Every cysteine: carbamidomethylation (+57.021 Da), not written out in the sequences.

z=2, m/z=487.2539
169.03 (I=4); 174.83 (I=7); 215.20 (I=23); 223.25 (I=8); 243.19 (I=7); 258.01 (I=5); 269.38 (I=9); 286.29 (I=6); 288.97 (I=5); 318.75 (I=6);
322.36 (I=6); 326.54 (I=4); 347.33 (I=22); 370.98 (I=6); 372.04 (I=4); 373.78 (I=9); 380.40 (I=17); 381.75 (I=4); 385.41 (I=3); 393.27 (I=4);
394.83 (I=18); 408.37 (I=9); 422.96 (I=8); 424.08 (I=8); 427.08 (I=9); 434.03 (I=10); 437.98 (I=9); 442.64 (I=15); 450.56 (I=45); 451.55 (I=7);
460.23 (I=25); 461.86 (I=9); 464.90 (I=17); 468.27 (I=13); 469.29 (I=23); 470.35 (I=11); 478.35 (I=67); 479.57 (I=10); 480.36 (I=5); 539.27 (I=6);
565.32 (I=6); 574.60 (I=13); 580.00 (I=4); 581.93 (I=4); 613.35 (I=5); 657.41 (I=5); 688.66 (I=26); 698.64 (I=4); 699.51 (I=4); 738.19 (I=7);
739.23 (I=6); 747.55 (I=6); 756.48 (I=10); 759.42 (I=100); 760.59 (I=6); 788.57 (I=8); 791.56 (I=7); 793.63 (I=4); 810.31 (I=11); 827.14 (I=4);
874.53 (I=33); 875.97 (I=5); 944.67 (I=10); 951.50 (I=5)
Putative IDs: {"VDANNIEAK": "99%"}
Modifications: none
Formula: C40H68N12O16
Mass error: +5.8 ppm
Explained intensity: 46%
Cleavages seen: 7 of 8
Protein match: SHSP domain-containing protein (M408DRAFT_328427, A0A0C3BCY0)
Protein positions: 152-160
Organism: Serendipita vermifera
Measured neutral mass: 972.493 Da
Ion assignments: 759.42 y7 | 478.35 p-H2O^2 | 874.53 y8 | 688.66 y6 | 460.23 y4 | 215.20 b2 | 347.33 y3 | 380.40 y7^2 | 574.60 y5 | 756.48 b7 | 437.98 y8^2 | 760.59 y7+i | 286.29 b3

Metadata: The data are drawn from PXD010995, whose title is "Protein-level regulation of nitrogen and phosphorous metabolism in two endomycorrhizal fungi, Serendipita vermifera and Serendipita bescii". Sample: Serendipita vermifera MAFF 305830. Conditions of this sample: method: 2D LC-MS/MS, LTQ Orbitrap. The proteins underwent trypsin digestion. MS2 resolution: low (0.5 m/z tolerance).